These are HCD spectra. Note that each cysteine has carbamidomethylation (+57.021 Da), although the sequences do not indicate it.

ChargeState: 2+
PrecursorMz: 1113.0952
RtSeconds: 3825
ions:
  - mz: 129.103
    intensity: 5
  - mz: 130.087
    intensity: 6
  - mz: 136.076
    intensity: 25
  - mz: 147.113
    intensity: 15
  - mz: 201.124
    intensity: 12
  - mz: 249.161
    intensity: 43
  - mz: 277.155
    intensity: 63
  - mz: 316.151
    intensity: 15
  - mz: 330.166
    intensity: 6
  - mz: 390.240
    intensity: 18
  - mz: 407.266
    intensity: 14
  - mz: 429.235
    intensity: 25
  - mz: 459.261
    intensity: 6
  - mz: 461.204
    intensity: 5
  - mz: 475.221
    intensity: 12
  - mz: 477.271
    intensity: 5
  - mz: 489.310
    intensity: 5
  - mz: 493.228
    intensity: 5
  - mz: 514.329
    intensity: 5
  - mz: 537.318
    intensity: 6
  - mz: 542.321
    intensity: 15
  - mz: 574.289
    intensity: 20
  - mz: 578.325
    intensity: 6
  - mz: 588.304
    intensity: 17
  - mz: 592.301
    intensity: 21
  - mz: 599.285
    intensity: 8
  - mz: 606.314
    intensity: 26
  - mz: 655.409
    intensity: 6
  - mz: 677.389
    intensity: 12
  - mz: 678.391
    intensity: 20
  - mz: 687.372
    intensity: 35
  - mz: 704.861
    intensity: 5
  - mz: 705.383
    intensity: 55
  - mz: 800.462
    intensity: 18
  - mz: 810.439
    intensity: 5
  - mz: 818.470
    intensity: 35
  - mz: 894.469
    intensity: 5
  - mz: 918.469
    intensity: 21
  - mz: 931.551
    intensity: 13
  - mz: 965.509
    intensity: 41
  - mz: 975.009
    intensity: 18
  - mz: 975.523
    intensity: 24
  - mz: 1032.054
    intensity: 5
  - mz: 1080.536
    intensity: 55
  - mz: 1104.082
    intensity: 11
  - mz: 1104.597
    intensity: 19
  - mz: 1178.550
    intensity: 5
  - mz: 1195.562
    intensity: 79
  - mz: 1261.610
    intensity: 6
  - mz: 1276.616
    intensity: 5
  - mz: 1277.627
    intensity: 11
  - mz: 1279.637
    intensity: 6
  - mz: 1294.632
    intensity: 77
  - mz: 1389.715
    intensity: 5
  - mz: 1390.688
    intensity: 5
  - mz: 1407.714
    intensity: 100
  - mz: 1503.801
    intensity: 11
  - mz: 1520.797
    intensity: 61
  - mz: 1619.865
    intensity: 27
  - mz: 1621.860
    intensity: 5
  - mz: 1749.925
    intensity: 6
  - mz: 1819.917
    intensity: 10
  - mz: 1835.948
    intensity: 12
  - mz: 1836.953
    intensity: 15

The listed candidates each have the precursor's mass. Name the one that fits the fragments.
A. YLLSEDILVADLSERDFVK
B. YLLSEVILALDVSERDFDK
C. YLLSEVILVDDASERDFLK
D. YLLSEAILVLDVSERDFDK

C - YLLSEVILVDDASERDFLK. The matched b and y ions number 10 for A, 16 for B, 22 for C and 10 for D.

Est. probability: 99%
Annotated peaks: 147.11 is y1+, 407.27 is y3+, 678.39 is y5+, 894.47 is y7+, 965.51 is y8+, 1080.54 is y9+, 1195.56 is y10+, 1294.63 is y11+, 1407.71 is y12+, 1520.80 is y13+, 1619.87 is y14+, 810.44 is y14++, 1835.95 is y16+, 918.47 is y16++, 975.01 is y17++, 277.16 is b2+, 390.24 is b3+, 477.27 is b4+, 606.31 is b5+, 705.38 is b6+, 818.47 is b7+, 931.55 is b8+, 129.10 is y1-H2O+, 130.09 is y1-NH3+, 1276.62 is y11-H2O+, 1389.72 is y12-H2O+, 1390.69 is y12-NH3+, 459.26 is b4-H2O+, 588.30 is b5-H2O+, 687.37 is b6-H2O+, 800.46 is b7-H2O+, 249.16 is a2+, 677.39 is a6+, 1104.08 is p-H2O++, 201.12 is LS internal, 316.15 is SEV internal, 330.17 is LSE internal, 429.24 is LSEV internal, 136.08 is immonium Y, 1836.95 is y16+ isotope